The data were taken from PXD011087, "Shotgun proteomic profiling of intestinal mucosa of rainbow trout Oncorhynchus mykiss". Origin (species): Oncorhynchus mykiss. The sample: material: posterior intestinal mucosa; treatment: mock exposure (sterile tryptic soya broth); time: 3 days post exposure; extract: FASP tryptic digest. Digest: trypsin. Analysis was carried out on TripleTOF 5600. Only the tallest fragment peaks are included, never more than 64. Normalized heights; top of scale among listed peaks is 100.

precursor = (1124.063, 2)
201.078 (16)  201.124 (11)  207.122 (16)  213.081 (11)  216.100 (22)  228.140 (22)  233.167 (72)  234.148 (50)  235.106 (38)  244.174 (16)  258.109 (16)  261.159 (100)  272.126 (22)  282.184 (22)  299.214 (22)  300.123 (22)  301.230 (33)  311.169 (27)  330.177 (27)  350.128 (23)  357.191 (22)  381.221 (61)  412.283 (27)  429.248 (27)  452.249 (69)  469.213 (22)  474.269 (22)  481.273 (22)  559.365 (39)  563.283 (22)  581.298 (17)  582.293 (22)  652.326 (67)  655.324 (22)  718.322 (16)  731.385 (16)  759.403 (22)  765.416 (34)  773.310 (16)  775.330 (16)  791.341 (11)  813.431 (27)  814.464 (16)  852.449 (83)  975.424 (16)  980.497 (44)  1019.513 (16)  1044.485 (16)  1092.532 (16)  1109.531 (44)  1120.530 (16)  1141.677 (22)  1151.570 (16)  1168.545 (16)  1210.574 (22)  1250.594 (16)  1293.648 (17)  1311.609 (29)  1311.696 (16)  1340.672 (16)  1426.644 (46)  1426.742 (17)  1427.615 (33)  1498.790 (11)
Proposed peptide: LFVGGLSFDTTEQSLAEAFSK
Confidence: 99%
PTMs: none
Calculated mass: 2246.1107 Da
Explained intensity: 46%
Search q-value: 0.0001
Observed mass: 2246.111 Da
Residues whose order the peaks leave open: L1-F2, V3-G5, L6-F8, D9-T10, A18-F19, S20-K21
Fragment annotation:
int(LS): 201.124
a2: 233.167
y2: 234.148
int(SF): 235.106
int(EQ): 258.109
b2: 261.159
y4: 452.249
b5: 474.269
y5-H2O: 563.283
y5: 581.298
y6: 652.326
y7: 765.416
y8: 852.449
y9: 980.497
b10-H2O: 1019.513
y10-NH3: 1092.532
y10: 1109.531
y11: 1210.574
y12-H2O: 1293.648
y13: 1426.644